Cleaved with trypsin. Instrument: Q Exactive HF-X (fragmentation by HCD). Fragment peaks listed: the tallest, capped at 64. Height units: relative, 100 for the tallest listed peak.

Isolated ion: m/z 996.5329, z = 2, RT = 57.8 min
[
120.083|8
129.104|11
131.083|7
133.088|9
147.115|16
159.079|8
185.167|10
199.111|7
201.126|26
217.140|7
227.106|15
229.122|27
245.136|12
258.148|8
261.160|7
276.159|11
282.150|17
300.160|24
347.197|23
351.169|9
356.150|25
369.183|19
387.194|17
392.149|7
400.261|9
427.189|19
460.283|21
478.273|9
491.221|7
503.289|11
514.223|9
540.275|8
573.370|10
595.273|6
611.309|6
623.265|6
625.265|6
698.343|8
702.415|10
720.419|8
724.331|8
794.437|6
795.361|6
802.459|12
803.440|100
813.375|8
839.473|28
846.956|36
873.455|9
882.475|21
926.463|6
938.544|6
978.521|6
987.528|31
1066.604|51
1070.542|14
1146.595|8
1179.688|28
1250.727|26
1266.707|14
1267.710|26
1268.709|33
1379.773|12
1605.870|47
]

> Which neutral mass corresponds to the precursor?
1991.051 Da, obtained as 2 × (m/z − 1.00728).

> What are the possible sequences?
EVASPEEALAGVHEILAEK, probability 99%

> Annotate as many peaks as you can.
147.115  y1+
276.159  y2+
347.197  y3+
460.283  y4+
573.370  y5+
702.415  y6+
839.473  y7+
938.544  y8+
1066.604  y10+
1179.688  y11+
1250.727  y12+
1379.773  y13+
1605.870  y15+
803.440  y15++
846.956  y16++
882.475  y17++
229.122  b2+
300.160  b3+
387.194  b4+
813.375  b8+
926.463  b9+
129.104  y1-H2O+
258.148  y2-H2O+
794.437  y15-H2O++
282.150  b3-H2O+
369.183  b4-H2O+
724.331  b7-H2O+
795.361  b8-H2O+
201.126  a2+
987.528  precursor-H2O++
131.083  int AS-CO
159.079  int AS
199.111  int PE-CO
227.106  int PE
356.150  int PEE
427.189  int PEEA
540.275  int PEEAL
611.309  int PEEALA

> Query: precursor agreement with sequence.
By calculation the m/z is 996.5178, which means an error of +15.1 ppm.

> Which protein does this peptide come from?
RNA-binding transcriptional accessory protein (CKN69_05935, A0A2R8A344, Carnobacterium divergens), residues 156 to 174; number of other genes with the same peptide: 1.

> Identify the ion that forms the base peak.
The annotation at m/z 803.440 is y15++, which stands for the last 15 residues (PEEALAGVHEILAEK), charge 2+.

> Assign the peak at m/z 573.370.
Assignment for m/z 573.370: y5+, i.e. the last 5 residues (ILAEK), charge 1+.